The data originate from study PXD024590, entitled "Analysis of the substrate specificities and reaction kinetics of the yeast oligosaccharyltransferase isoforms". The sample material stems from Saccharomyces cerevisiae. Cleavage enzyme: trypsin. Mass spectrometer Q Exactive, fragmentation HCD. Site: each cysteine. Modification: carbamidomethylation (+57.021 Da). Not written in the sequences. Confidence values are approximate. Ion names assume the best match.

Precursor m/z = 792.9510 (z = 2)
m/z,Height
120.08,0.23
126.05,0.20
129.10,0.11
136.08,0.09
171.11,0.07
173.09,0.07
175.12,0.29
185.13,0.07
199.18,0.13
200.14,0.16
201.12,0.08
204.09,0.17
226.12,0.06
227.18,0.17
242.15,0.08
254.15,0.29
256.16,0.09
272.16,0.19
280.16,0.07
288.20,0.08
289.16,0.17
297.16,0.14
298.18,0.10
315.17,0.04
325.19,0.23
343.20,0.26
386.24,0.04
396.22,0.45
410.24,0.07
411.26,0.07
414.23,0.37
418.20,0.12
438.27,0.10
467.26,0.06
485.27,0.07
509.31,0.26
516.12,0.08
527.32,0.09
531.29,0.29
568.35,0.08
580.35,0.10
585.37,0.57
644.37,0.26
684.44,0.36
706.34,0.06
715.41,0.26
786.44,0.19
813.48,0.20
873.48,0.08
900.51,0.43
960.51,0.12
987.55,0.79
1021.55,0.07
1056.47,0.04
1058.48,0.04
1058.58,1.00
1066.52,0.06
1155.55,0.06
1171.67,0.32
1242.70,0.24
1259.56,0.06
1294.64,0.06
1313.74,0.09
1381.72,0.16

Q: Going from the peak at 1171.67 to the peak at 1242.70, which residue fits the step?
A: The difference is 71.03, which corresponds to alanine (A), residue mass 71.04.

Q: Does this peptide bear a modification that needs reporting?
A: No, none to report.

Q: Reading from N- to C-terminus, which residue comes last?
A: That is arginine (R).

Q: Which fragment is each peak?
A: 1058.58 -> y10 | 987.55 -> y9 | 585.37 -> y5 | 396.22 -> b5-H2O | 900.51 -> y8 | 414.23 -> b5 | 684.44 -> y6 | 1171.67 -> y11 | 175.12 -> y1 | 254.15 -> b3-H2O | 343.20 -> b4 | 509.31 -> b6-H2O | 1242.70 -> y12 | 325.19 -> b4-H2O | 813.48 -> y7 | 272.16 -> b3 | 298.18 -> internal VPT | 580.35 -> b7-H2O | 527.32 -> b6 | 1313.74 -> y13 | 256.16 -> internal AAI | 568.35 -> y5-NH3 | 242.15 -> internal VAA | 288.20 -> y2 | 201.12 -> internal TV | 411.26 -> internal PTVI | 485.27 -> y9-H2O++ | 185.13 -> internal AI | 173.09 -> b2 | 280.16 -> internal VPT-H2O | 171.11 -> internal VA | 386.24 -> a5

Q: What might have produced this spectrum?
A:
- ATVAAIASSEVPTVIR (confidence 99%)

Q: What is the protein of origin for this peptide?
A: Putative guanine nucleotide-exchange factor SED4 (SED4, P25365), residues 137 to 152.

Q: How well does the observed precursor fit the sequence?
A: Against the calculated m/z of 792.9514, the error is -0.5 ppm.

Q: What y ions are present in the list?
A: y1, y2, y5, y6, y7, y8, y9, y10, y11, y12 and y13.